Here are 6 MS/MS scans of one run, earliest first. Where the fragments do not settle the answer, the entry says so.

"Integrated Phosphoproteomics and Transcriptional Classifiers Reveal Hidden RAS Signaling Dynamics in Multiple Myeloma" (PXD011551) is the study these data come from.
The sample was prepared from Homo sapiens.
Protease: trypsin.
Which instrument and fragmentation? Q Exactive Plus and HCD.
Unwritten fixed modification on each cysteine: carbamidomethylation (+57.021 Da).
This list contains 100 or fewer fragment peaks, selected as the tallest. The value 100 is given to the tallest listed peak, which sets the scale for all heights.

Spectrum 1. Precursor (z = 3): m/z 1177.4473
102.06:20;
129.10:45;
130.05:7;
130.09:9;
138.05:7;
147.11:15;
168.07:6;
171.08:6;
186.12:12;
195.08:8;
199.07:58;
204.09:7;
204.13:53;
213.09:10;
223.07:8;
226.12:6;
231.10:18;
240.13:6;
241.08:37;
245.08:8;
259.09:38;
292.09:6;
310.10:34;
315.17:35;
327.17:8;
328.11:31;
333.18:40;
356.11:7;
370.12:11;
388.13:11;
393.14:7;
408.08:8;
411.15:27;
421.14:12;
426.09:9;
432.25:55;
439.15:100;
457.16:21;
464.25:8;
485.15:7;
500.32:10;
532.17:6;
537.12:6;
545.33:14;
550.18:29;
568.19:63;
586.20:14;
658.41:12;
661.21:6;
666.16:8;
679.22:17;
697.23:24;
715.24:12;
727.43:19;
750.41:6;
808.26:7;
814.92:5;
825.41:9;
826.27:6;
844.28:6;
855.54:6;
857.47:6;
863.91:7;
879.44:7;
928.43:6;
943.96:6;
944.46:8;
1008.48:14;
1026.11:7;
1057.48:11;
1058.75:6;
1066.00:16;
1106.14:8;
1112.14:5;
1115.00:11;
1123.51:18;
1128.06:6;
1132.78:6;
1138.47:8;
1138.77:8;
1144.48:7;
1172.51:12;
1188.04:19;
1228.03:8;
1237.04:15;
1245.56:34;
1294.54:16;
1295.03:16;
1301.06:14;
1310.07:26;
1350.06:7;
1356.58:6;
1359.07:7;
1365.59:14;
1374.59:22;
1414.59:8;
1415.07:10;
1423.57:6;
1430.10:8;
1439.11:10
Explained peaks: [(102.06, "a1"), (129.10, "y1-H2O"), (130.09, "y1-NH3"), (147.11, "y1"), (186.12, "y2-H2O"), (204.13, "y2"), (231.10, "a2"), (241.08, "b2-H2O"), (245.08, "int ED"), (259.09, "b2"), (315.17, "y3-H2O"), (328.11, "b3-H3PO4"), (333.18, "y3"), (370.12, "int EEE-H2O"), (388.13, "int EEE"), (408.08, "b3-H2O"), (426.09, "b3"), (432.25, "y4"), (457.16, "b4-H3PO4"), (537.12, "b4-H2O"), (545.33, "y5"), (586.20, "b5-H3PO4"), (658.41, "y6"), (666.16, "b5-H2O"), (715.24, "b6-H3PO4"), (727.43, "y7-H3PO4"), (750.41, "y13-H3PO4 2+"), (814.92, "y14-H3PO4 2+"), (825.41, "y7"), (844.28, "b7-H3PO4"), (855.54, "y8-H3PO4"), (863.91, "y14 2+"), (879.44, "y15-H3PO4 2+"), (928.43, "y15 2+"), (943.96, "y16-H3PO4 2+"), (944.46, "y16-H3PO4 2+ isotope"), (1008.48, "y17-H3PO4 2+"), (1057.48, "y17 2+"), (1066.00, "y18-H3PO4 2+"), (1115.00, "y18 2+"), (1123.51, "y19-H3PO4 2+"), (1172.51, "y19 2+"), (1188.04, "y20-H3PO4 2+"), (1228.03, "y20-H2O 2+"), (1237.04, "y20 2+"), (1245.56, "y21-H3PO4 2+"), (1294.54, "y21 2+"), (1310.07, "y22-H3PO4 2+"), (1350.06, "y22-H2O 2+"), (1359.07, "y22 2+"), (1374.59, "y23-H3PO4 2+"), (1414.59, "y23-H2O 2+"), (1415.07, "y23-NH3 2+"), (1423.57, "y23 2+"), (1439.11, "y24-H3PO4 2+")]
ID: EES(+79.97)EEEEDEDDEEEEEEEKEKS(+79.97)LIVEGK via the M+1 peak [secure, 99%]
Elemental formula: C135H211N31O75P2
Calculated mass: 3528.3125 Da
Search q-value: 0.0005

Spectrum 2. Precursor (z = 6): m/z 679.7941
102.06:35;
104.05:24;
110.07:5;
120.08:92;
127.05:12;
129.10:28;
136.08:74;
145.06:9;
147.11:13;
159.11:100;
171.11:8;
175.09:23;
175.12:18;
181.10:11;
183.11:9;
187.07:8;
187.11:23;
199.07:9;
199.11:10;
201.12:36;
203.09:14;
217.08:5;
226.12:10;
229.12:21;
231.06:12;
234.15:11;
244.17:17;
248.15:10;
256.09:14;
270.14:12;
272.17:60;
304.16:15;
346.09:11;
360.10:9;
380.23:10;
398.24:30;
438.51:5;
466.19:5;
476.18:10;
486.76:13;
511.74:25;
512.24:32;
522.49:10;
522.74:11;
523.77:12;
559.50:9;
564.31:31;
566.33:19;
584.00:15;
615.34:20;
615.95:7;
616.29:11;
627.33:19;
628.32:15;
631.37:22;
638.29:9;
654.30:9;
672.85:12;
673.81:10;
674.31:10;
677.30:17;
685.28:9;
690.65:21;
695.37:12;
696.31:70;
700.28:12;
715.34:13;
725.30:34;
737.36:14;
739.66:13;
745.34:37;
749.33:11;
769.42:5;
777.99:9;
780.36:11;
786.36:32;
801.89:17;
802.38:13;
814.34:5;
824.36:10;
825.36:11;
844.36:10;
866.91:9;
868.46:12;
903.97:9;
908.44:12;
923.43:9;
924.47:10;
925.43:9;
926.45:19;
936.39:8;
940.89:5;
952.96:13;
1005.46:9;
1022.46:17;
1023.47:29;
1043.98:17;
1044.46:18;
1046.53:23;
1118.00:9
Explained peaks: [(102.06, "imm(E)"), (120.08, "imm(F)"), (175.12, "y1"), (248.15, "b5 2+"), (270.14, "int PAT"), (304.16, "y2"), (346.09, "int DDD"), (360.10, "int EDD"), (380.23, "b4-H2O"), (398.24, "b4"), (486.76, "y8 2+"), (566.33, "b6"), (615.34, "y10 2+"), (615.95, "y15 3+"), (616.29, "y15 3+ isotope"), (654.30, "y16 3+"), (672.85, "y11 2+"), (695.37, "b7"), (700.28, "b13 2+"), (737.36, "y12 2+"), (777.99, "y19 3+"), (801.89, "y13 2+"), (814.34, "b15 2+"), (923.43, "y15 2+"), (925.43, "b9"), (1043.98, "y18-H3PO4 2+")]
ID: KPATPAEDDEDDDIDLFGS(+79.97)DNEEEDKEAAQLREER via the M+2 peak [probable, 95%]
Elemental formula: C163H252N45O75P
Calculated mass: 4070.7026 Da
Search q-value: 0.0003

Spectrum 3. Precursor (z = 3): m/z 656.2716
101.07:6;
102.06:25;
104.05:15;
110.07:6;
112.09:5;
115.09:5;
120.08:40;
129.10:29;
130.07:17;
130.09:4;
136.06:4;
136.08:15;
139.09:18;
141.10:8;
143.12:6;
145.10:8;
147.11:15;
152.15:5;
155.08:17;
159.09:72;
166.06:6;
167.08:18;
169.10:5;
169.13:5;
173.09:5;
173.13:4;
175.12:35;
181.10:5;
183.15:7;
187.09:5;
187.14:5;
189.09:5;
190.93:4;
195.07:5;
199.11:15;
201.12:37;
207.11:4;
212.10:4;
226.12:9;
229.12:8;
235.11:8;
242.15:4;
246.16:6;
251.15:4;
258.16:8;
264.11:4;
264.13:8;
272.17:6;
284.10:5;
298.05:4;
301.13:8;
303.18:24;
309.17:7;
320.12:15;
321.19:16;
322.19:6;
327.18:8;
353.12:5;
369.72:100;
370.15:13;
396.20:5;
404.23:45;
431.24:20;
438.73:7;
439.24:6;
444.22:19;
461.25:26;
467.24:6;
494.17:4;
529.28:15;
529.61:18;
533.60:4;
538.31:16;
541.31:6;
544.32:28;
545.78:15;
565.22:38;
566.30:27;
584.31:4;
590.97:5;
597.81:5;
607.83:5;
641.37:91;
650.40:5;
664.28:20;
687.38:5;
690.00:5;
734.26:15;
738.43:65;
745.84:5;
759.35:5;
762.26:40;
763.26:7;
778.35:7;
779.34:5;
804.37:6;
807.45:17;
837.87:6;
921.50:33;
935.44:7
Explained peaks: [(101.07, "imm(Q)"), (112.09, "imm(R-NH3)"), (159.09, "imm(W)"), (175.12, "y1"), (242.15, "int LQ"), (246.16, "y2"), (258.16, "b2"), (301.13, "int WN"), (303.18, "y3"), (321.19, "y6 2+"), (327.18, "b3-H3PO4"), (369.72, "y7 2+"), (404.23, "y8-H3PO4 2+"), (431.24, "y4"), (461.25, "y9-H3PO4 2+"), (494.17, "b4-H3PO4"), (544.32, "y5"), (565.22, "b5-H3PO4"), (641.37, "y6"), (664.28, "b6-H3PO4"), (734.26, "a6"), (738.43, "y7"), (762.26, "b6"), (807.45, "y8-H3PO4")]
ID: RTS(+79.97)S(+79.97)AVWNS(+79.97)PPLQGAR [probable, 90%]; alternatively RT(+79.97)SS(+79.97)AVWNS(+79.97)PPLQGAR [outside chance, 5%]
These differ only in where the modification sits.
Elemental formula: C74H122N25O32P3
Calculated mass: 1965.7901 Da
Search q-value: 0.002

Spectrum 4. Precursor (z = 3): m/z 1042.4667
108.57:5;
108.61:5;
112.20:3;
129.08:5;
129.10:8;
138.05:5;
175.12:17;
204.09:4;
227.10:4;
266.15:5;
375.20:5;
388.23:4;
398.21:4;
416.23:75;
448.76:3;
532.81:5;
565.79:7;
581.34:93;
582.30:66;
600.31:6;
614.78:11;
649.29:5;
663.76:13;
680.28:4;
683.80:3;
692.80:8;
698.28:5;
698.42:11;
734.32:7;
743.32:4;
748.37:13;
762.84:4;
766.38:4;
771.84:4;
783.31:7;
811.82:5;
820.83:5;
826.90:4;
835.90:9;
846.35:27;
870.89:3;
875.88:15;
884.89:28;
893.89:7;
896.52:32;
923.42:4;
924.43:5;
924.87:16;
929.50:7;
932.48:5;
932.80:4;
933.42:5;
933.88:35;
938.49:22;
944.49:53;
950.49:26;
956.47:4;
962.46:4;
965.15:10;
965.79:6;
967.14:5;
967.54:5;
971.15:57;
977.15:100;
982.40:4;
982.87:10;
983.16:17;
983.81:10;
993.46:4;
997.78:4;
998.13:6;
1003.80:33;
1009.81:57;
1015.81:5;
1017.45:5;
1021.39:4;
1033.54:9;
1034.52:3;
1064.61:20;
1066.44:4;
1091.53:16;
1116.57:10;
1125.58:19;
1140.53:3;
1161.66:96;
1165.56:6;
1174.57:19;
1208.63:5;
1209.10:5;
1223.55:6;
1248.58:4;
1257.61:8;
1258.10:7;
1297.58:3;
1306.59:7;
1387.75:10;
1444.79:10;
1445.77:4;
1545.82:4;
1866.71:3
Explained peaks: [(175.12, "y1"), (227.10, "int PE"), (266.15, "int PPA"), (375.20, "y3"), (388.23, "a4"), (398.21, "b4-H2O"), (416.23, "b4"), (448.76, "y8 2+"), (532.81, "y10 2+"), (581.34, "y11 2+"), (582.30, "b6-H3PO4"), (614.78, "b11-H3PO4 2+"), (663.76, "b11 2+"), (680.28, "b6"), (698.28, "b12-H3PO4 2+"), (698.42, "y6"), (820.83, "b15-H3PO4 2+"), (846.35, "b8-H3PO4"), (896.52, "y8"), (929.50, "y18-H3PO4 2+"), (933.88, "b17-H3PO4 2+"), (982.40, "b18-H3PO4 2+"), (1009.81, "precursor-H3PO4 3+"), (1064.61, "y10"), (1066.44, "b20-H3PO4 2+"), (1091.53, "y20 2+"), (1161.66, "y11"), (1174.57, "y22-H3PO4 2+"), (1223.55, "y22 2+"), (1306.59, "y24-H3PO4 2+"), (1387.75, "y13"), (1444.79, "y14"), (1545.82, "y15")]
ID: SATRPS(+79.97)PS(+79.97)PERS(+79.97)STGPEPPAPTPLLAER [favoured, 80%]; alternatively SATRPS(+79.97)PS(+79.97)PERSS(+79.97)TGPEPPAPTPLLAER [outside chance, 15%]
These differ only in where the modification sits.

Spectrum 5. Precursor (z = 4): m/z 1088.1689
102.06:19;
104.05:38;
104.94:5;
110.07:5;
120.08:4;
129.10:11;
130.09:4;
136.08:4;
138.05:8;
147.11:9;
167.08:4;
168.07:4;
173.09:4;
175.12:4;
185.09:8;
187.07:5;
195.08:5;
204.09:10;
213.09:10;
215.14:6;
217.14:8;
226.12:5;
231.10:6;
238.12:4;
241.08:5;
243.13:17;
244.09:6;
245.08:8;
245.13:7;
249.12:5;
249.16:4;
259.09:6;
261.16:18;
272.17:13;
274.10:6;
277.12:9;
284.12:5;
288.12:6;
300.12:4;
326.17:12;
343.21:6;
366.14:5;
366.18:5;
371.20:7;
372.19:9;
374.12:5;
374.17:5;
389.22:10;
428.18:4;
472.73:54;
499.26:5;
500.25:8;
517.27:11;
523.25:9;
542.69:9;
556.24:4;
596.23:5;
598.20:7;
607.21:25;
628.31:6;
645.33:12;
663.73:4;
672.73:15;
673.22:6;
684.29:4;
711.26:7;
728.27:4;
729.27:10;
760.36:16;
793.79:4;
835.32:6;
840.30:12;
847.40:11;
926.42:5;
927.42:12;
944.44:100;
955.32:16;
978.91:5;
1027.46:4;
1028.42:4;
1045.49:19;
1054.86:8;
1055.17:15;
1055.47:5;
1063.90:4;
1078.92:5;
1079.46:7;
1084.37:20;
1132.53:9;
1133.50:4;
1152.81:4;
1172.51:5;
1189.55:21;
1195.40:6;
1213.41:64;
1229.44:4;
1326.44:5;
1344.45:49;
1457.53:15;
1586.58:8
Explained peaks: [(102.06, "imm(E)"), (104.05, "imm(M)"), (110.07, "imm(H)"), (129.10, "y1-H2O"), (130.09, "y1-NH3"), (147.11, "y1"), (167.08, "int PS-H2O"), (173.09, "int TA"), (185.09, "int PS"), (187.07, "int AD"), (213.09, "int ET-H2O"), (215.14, "int LE-CO"), (217.14, "int ML-CO"), (231.10, "int ET"), (241.08, "int EE-H2O"), (243.13, "int LE"), (244.09, "int DQ"), (245.08, "int DE"), (245.13, "int ML"), (259.09, "int EE"), (261.16, "y2"), (288.12, "int TAD"), (300.12, "int PSD"), (366.18, "b3"), (371.20, "y3-H2O"), (372.19, "y3-NH3"), (374.12, "int EDE"), (374.17, "int EML"), (389.22, "y3"), (428.18, "int PSDQ"), (472.73, "y8 2+"), (499.26, "y4-H2O"), (500.25, "y4-NH3"), (517.27, "y4"), (523.25, "y9 2+"), (542.69, "b9 2+"), (556.24, "int PSDQQ"), (596.23, "b5"), (598.20, "b10-H2O 2+"), (607.21, "b10 2+"), (628.31, "y5-NH3"), (645.33, "y5"), (663.73, "b11-H2O 2+"), (672.73, "b11 2+"), (711.26, "b6"), (729.27, "b12 2+"), (760.36, "y6"), (793.79, "b13 2+"), (835.32, "b14-H2O 2+"), (840.30, "b7"), (847.40, "y7"), (926.42, "y8-H2O"), (927.42, "y8-NH3"), (944.44, "y8"), (955.32, "b8"), (1045.49, "y9"), (1084.37, "b9"), (1132.53, "y10"), (1172.51, "y11-NH3"), (1189.55, "y11"), (1195.40, "b10-H2O"), (1213.41, "b10"), (1326.44, "b11-H2O"), (1344.45, "b11"), (1457.53, "b12"), (1586.58, "b13")]
ID: DLHDDDEDEEMLETADGES(+79.97)MNTEESNQGSTPSDQQQNK via the M+1 peak [outside chance, 35%]; alternatively DLHDDDEDEEMLETADGESMNTEES(+79.97)NQGSTPSDQQQNK via the M+1 peak [outside chance, 25%]; alternatively DLHDDDEDEEMLET(+79.97)ADGESMNTEESNQGSTPSDQQQNK via the M+1 peak [outside chance, 20%]; alternatively DLHDDDEDEEMLETADGESMNT(+79.97)EESNQGSTPSDQQQNK via the M+1 peak [outside chance, 10%]
These differ only in where the modification sits.

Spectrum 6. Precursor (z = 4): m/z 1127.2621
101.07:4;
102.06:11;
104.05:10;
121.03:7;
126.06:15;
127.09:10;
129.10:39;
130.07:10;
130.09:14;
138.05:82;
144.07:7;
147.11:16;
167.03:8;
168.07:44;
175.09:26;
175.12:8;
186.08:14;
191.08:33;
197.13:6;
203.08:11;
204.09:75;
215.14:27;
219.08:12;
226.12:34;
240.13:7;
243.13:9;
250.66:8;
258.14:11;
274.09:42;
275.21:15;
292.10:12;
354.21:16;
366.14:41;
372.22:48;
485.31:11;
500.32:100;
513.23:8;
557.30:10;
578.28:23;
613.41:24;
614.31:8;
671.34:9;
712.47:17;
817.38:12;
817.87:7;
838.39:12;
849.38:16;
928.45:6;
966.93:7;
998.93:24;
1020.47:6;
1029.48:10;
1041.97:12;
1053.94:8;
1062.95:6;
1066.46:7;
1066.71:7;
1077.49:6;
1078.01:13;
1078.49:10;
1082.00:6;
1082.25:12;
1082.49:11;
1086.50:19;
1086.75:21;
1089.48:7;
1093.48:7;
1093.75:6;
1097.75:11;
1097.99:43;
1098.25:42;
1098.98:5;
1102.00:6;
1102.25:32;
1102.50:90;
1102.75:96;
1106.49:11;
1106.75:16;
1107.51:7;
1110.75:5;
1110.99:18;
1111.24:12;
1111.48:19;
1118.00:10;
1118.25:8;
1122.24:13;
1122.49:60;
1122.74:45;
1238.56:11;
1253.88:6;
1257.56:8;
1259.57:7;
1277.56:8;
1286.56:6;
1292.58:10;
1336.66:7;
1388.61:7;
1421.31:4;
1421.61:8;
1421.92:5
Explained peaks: [(101.07, "imm(Q)"), (102.06, "a1"), (104.05, "imm(M)"), (129.10, "y1-H2O"), (130.07, "y2-NH3 2+"), (130.09, "y1-NH3"), (147.11, "y1"), (215.14, "a2"), (243.13, "b2"), (258.14, "y2-H2O"), (513.23, "b5-H2O"), (578.28, "y5"), (817.38, "y15-CH4SO 2+"), (838.39, "y22 3+"), (849.38, "y15 2+"), (966.93, "y18-CH4SO 2+"), (998.93, "y18 2+"), (1053.94, "y19-H2O 2+"), (1062.95, "y19 2+"), (1093.48, "y10-H2O"), (1102.25, "precursor-H3PO4 4+"), (1102.50, "precursor-H3PO4 4+ isotope"), (1102.75, "precursor-H3PO4 4+ 2nd isotope"), (1110.75, "precursor-CH4SO 4+"), (1111.48, "y10"), (1118.00, "b20-NH3 2+"), (1122.24, "precursor-H2O 4+"), (1122.49, "precursor-NH3 4+"), (1122.74, "precursor-NH3 4+ isotope"), (1421.31, "y38 3+")]
ID: ELSNSVSTY(+79.97)RPFGLGSESPYKQPSDGM(+15.99)ERPSSLMDSSQEK via the M+2 peak [outside chance, 15%]; alternatively ELSNS(+79.97)VSTYRPFGLGSESPYKQPSDGM(+15.99)ERPSSLMDSSQEK via the M+2 peak [outside chance, 10%]; alternatively ELSNSVSTYRPFGLGSESPY(+79.97)KQPSDGM(+15.99)ERPSSLMDSSQEK via the M+2 peak [outside chance, 10%]; alternatively ELSNSVSTYRPFGLGSES(+79.97)PYKQPSDGM(+15.99)ERPSSLMDSSQEK via the M+2 peak [outside chance, 5%]; alternatively anything else [uncertain, 60%]
These differ only in where the modification sits.